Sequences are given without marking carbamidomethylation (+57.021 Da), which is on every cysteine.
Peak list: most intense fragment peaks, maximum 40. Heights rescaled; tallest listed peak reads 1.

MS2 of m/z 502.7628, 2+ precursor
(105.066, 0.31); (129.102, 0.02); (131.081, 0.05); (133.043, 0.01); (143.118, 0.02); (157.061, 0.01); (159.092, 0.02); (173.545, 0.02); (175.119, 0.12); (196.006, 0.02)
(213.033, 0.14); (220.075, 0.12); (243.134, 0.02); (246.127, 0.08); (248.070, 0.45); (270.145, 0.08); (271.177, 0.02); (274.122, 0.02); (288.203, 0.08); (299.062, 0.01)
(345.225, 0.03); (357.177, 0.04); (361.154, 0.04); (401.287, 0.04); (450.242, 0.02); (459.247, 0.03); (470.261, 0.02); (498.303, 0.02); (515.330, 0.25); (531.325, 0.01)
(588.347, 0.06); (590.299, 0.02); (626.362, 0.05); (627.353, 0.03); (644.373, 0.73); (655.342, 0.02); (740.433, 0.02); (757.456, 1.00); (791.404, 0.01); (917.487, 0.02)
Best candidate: CSLEQVIR
Est. probability: 0.65
Other possibilities: SCLEQVIR, 0.35
Two adjacent residues could be the other way round.
Precursor neutral mass: 1003.511 Da
Matched peaks for the first candidate: 133.04 a1 | 175.12 y1 | 220.08 a2 | 243.13 internal-LE | 248.07 b2 | 271.18 y2-NH3 | 288.20 y2 | 357.18 internal-EQV | 361.15 b3 | 470.26 internal-LEQV | 498.30 y4-NH3 | 515.33 y4 | 626.36 y5-H2O | 644.37 y5 | 740.43 y6-NH3 | 757.46 y6

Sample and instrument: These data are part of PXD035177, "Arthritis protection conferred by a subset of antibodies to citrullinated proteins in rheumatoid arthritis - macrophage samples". Organism of origin: Mus musculus. Sample details: material: macrophage protein extract; treatment: LPS stimulation overnight; dose: 500 ng/ml LPS; extract: immunoprecipitation with biotinylated monoclonal antibody. Proteolysis: trypsin. Peptides were fragmented with HCD and the spectra were recorded on Orbitrap Fusion Lumos.